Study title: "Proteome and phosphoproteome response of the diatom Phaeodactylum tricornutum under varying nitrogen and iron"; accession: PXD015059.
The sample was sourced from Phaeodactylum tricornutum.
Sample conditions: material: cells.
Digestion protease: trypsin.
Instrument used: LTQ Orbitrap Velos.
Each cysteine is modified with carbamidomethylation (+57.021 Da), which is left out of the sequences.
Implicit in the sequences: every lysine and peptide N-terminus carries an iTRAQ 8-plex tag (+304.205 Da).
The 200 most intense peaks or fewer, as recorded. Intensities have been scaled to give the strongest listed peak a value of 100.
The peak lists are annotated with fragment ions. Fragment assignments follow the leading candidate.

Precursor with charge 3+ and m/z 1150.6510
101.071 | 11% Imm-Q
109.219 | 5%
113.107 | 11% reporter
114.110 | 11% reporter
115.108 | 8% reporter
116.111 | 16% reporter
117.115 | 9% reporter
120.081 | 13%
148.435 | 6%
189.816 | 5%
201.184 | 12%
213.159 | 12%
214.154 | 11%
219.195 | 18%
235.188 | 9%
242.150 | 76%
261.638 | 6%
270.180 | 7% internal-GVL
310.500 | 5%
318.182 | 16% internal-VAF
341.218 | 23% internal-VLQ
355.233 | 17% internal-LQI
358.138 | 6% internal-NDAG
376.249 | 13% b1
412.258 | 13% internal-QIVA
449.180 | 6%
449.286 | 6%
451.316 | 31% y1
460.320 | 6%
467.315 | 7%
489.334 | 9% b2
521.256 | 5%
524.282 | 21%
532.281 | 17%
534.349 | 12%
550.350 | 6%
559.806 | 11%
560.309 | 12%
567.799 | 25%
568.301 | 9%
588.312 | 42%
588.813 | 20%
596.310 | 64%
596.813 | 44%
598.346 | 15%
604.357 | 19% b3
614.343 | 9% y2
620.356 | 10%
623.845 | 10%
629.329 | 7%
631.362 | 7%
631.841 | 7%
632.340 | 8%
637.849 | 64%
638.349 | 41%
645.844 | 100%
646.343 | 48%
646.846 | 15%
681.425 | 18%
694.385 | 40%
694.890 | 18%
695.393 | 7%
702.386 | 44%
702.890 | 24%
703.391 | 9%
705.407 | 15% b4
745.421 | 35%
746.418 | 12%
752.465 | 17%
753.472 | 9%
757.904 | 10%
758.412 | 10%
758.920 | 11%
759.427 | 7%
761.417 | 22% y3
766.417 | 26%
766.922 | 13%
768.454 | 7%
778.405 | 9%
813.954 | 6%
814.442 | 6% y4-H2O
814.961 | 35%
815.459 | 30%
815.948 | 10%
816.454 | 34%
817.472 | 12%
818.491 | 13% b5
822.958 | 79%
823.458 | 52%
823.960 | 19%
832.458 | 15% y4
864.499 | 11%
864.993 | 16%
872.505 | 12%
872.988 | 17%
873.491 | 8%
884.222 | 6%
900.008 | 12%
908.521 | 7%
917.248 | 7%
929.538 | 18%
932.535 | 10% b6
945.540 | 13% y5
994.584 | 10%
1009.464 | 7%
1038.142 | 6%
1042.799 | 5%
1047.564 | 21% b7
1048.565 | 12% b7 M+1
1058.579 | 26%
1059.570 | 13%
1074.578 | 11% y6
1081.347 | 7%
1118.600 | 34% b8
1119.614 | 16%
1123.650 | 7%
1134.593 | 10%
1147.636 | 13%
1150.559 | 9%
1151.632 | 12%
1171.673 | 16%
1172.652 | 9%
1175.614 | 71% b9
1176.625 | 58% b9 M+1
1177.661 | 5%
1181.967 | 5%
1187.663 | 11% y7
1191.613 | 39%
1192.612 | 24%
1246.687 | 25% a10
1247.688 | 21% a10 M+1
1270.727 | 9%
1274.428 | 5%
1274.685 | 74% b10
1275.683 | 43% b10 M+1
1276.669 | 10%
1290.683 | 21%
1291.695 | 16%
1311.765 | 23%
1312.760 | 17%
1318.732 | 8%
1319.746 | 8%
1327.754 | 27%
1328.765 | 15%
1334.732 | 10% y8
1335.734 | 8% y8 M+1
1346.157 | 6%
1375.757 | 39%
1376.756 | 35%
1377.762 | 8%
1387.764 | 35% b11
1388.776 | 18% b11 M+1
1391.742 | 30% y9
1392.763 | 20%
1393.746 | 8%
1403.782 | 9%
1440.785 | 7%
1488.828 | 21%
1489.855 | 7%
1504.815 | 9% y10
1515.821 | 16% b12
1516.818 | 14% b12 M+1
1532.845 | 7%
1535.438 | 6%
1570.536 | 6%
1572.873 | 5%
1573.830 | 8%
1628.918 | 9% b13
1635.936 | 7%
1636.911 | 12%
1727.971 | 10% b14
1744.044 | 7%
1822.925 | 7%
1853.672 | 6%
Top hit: ALDTINDAGVLQIVAFIGFLELAFM[Dioxidation]K
Est. probability: 90%
PTMs: dioxidation on M25
Chemical formula: C146[13C]14H257N35[15N]2O44S
Precursor mass error: +4.9 ppm
Backbone bonds with an ion: 24 of 25
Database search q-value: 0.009
Protein: Protein fucoxanthin chlorophyll a/c protein (PTTT1_LOCUS50574, A0A8J9X892)
Protein positions: 111-136
Observed mass: 3448.931 Da